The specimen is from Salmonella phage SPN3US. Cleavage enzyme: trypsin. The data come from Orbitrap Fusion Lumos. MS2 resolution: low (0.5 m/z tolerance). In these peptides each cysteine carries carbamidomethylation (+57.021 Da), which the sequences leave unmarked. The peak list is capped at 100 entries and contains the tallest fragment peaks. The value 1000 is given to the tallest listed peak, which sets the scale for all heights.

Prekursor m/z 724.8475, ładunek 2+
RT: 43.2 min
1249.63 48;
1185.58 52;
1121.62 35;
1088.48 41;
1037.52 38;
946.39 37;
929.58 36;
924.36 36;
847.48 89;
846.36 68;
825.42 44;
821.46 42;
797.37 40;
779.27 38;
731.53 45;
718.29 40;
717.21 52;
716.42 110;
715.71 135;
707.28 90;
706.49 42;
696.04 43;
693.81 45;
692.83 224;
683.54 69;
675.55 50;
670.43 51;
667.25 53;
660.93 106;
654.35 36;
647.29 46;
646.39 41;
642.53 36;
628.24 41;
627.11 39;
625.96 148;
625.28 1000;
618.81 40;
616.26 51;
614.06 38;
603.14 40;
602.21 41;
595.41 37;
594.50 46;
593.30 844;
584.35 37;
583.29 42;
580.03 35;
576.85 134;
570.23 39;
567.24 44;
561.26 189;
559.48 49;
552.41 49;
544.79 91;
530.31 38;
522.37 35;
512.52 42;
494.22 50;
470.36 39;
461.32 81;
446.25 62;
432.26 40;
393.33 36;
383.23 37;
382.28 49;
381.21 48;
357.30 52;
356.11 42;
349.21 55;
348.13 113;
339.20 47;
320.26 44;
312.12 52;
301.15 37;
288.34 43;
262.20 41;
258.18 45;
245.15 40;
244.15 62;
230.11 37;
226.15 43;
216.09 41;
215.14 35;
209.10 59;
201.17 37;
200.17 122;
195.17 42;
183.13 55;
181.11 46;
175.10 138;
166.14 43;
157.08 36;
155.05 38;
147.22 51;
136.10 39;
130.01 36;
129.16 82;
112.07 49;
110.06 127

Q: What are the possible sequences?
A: AQPPSM(ox)ESAM(ox)VLR
Assignment confidence: 0.95

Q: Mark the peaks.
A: 175.10 y_1, 288.34 y_2, 821.46 y_7, 576.85 y_10^2+, 1249.63 y_11, 625.28 y_11^2+, 200.17 b_2, 628.24 b_6, 1037.52 y_9-H2O, 183.13 b_2-NH3, 715.71 precursor-H2O^2+

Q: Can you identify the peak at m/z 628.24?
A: That peak, m/z 628.24, is b_6: the first 6 residues (AQPPSM), charge 1+.

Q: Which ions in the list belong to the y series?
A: y1, y2, y7, y10 and y11.

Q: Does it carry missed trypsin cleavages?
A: The peptide contains none.